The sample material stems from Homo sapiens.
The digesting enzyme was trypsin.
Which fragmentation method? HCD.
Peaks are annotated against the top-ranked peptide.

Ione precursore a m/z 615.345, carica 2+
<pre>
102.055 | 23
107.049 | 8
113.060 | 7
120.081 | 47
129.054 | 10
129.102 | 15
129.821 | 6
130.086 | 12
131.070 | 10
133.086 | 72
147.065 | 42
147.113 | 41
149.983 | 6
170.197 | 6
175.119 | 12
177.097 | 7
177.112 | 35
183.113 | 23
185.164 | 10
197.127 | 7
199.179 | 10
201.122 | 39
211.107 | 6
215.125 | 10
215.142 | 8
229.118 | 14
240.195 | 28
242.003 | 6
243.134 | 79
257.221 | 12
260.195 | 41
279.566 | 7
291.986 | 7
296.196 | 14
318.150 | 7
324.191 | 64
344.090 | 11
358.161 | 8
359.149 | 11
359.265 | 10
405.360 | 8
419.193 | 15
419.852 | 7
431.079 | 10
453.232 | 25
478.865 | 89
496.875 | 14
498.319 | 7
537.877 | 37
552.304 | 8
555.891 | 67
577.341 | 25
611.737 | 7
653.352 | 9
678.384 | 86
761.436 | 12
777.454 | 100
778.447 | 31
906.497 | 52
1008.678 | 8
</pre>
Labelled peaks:
y1	147.113
y2	260.195
y3	359.265
y5	577.341
y6	678.384
y7	777.454
y8	906.497
b2	211.107
b3	324.191
b4	453.232
b5	552.304
b6	653.352
y1-H2O	129.102
y1-NH3	130.086
a2	183.113
a3	296.196
int SMV	318.150
int VTSM	419.193
Imm-E	102.055
Ranked matches:
1. (pyro)-QVLEVTSMVLK [firm]
Elemental formula: C55H96N12O17S | Calculated monoisotopic mass: 1228.6737 Da | Intensity explained: 41% | Backbone bonds with an ion: 8 of 10 | From protein: Unconventional myosin-Ia (MYO1A, Q9UBC5)